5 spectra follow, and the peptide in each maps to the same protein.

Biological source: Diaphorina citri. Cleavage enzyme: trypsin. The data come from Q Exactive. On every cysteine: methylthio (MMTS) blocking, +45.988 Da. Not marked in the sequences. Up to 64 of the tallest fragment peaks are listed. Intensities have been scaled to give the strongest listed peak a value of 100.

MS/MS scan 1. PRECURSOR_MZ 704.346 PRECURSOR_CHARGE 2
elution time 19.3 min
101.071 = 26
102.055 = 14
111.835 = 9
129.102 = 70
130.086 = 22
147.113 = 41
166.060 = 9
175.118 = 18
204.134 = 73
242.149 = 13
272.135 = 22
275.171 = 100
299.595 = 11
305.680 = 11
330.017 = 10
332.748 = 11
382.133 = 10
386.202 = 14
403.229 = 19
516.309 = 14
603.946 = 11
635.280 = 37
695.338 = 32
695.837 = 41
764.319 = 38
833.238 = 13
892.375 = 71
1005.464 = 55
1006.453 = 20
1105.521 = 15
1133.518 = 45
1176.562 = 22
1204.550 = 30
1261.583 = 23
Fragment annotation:
101.071 Q immonium
102.055 E immonium
129.102 y1-H2O+
130.086 y1-NH3+
147.113 y1+
204.134 y2+
242.149 internal QL
272.135 b2+
275.171 y3+
386.202 y4-NH3+
403.229 y4+
516.309 y5+
635.280 b5+
695.338 prec-H2O++
695.837 prec-NH3++
764.319 b6+
892.375 b7+
1005.464 b8+
1105.521 a9+
1133.518 b9+
1176.562 a10+
1204.550 b10+
1261.583 b11+
Call: RDFSEEQLQAGK (confidence 99%)

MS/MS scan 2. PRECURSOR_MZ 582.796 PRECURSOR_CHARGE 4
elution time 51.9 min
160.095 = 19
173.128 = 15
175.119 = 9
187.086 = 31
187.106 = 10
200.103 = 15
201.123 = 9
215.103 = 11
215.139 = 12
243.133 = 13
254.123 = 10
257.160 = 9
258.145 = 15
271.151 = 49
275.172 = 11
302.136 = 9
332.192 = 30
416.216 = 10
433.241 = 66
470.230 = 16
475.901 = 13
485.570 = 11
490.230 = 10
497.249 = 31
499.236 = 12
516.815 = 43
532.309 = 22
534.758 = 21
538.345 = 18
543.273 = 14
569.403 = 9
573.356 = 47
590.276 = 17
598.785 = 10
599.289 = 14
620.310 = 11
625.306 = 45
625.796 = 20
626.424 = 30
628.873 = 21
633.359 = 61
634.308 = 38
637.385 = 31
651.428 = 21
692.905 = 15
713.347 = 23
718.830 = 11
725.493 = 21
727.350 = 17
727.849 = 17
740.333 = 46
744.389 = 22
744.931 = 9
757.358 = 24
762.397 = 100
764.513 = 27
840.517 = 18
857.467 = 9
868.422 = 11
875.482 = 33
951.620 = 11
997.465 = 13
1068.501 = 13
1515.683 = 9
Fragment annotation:
173.128 internal TV-CO
200.103 internal AQ
201.123 internal TV
215.139 internal IE-CO
243.133 internal IE
254.123 b2-NH3+
257.160 y2-H2O+
258.145 y2-NH3+
271.151 b2+
275.172 y2+
332.192 y3+
416.216 y4-NH3+
433.241 y4+
490.230 b8-H2O++
497.249 b4+
499.236 b8++
532.309 y5+
534.758 b9++
590.276 b10-NH3++
598.785 b10++
599.289 b10++ iso1
625.306 b5+
625.796 b11-NH3++
633.359 y6+
634.308 b11++
718.830 b12-NH3++
727.350 b12++
727.849 b12++ iso1
740.333 b6+
744.389 y7-H2O+
762.397 y7+
857.467 y8-H2O+
868.422 b7+
875.482 y8+
997.465 b8+
1068.501 b9+
Call: RNPEQDKEAQAWIETVTGQK (confidence 99%)

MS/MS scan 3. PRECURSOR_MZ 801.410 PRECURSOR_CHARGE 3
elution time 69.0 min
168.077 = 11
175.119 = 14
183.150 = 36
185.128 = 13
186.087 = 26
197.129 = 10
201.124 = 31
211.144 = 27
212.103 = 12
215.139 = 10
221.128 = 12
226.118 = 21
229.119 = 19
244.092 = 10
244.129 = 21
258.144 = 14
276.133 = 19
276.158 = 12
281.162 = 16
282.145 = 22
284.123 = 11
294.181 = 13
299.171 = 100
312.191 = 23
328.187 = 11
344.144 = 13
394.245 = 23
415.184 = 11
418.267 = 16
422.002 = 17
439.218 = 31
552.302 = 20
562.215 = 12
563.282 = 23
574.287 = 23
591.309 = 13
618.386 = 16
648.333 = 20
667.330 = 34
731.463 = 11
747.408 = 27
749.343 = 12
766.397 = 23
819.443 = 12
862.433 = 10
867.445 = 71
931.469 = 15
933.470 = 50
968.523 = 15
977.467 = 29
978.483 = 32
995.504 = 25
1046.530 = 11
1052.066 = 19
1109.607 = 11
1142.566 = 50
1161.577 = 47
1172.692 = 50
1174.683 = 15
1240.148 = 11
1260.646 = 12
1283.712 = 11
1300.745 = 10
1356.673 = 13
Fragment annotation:
185.128 b2+
201.124 internal TV
229.119 internal DI
244.129 internal KD
258.144 y2-H2O+
276.133 internal FQ
276.158 y2+
328.187 internal IDV
344.144 internal DID
415.184 internal ADID
439.218 y3+
552.302 y4+
563.282 y9-NH3++
574.287 b5-NH3+
591.309 b5+
648.333 b6+
667.330 y5+
747.408 b7+
766.397 y6+
867.445 y7+
933.470 b9+
978.483 y8-NH3+
995.504 y8+
1142.566 y9+
1161.577 b11+
1260.646 b12+
1356.673 y11+
Call: AIKDYGVADIDVFQTVDLYEK (confidence 99%)

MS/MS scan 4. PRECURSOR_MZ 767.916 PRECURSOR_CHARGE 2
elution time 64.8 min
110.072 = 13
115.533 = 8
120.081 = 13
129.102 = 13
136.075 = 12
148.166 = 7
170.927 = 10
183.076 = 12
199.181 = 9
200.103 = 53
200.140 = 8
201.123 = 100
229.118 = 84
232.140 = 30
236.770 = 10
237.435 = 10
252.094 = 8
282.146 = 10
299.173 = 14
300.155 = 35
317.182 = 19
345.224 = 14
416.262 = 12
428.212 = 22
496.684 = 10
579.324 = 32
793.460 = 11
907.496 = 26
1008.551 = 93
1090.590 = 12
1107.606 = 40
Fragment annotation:
136.075 Y immonium
200.103 internal AQ
201.123 a2+
229.118 b2+
232.140 y2+
282.146 b3-H2O+
299.173 internal AQV
300.155 b3+
345.224 y3+
416.262 y4+
428.212 b4+
579.324 y5+
793.460 y7+
907.496 y8+
1008.551 y9+
1090.590 y10-NH3+
1107.606 y10+
Call: DIAQVTNTIYALGR (confidence 99%)

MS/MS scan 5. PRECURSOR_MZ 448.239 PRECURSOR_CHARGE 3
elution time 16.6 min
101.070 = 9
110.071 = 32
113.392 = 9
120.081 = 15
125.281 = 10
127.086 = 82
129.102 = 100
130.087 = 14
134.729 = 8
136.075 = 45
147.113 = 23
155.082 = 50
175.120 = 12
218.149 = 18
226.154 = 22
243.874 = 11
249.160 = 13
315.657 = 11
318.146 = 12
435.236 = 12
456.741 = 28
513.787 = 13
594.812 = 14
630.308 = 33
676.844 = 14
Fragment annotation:
127.086 a2+
129.102 y1-H2O+
130.087 y1-NH3+
136.075 Y immonium
147.113 y1+
155.082 b2+
218.149 y2+
226.154 internal PK
315.657 y6++
318.146 b3+
456.741 y9++
594.812 y11++
630.308 y6+
Call: GPYLGPKPADEAK (confidence 99%)

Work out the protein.
Transgelin (LOC103518515, A0A1S3DH29).

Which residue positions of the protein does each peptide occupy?
RNPEQDKEAQAWIETVTGQK (15-34), AIKDYGVADIDVFQTVDLYEK (85-105), DIAQVTNTIYALGR (107-120), GPYLGPKPADEAK (130-142), RDFSEEQLQAGK (143-154).

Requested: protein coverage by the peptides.
80 of the 184 residues, or 43%.